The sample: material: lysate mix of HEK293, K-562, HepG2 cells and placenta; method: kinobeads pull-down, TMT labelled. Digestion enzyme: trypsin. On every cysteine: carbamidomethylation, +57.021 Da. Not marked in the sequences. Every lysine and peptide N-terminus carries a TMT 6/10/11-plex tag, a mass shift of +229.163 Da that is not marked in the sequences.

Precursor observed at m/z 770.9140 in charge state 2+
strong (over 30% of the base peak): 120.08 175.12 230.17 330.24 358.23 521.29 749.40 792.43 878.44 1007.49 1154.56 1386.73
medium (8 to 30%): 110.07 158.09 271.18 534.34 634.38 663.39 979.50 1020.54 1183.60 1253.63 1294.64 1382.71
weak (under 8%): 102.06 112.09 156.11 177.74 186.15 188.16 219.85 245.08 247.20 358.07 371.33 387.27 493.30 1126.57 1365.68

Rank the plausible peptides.
QYLDEEFVLR - 99%

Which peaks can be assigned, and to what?
175.12,y1
387.27,y3
534.34,y4
663.39,y5
792.43,y6
1020.54,y8
1183.60,y9
358.23,b1
521.29,b2
634.38,b3
749.40,b4
878.44,b5
1007.49,b6
1154.56,b7
1253.63,b8
158.09,y1-NH3
271.18,y2-NH3
330.24,a1
493.30,a2
979.50,a6
245.08,int(DE)
102.06,imm(E)
112.09,imm(R-NH3)
120.08,imm(F)
230.17,whole tag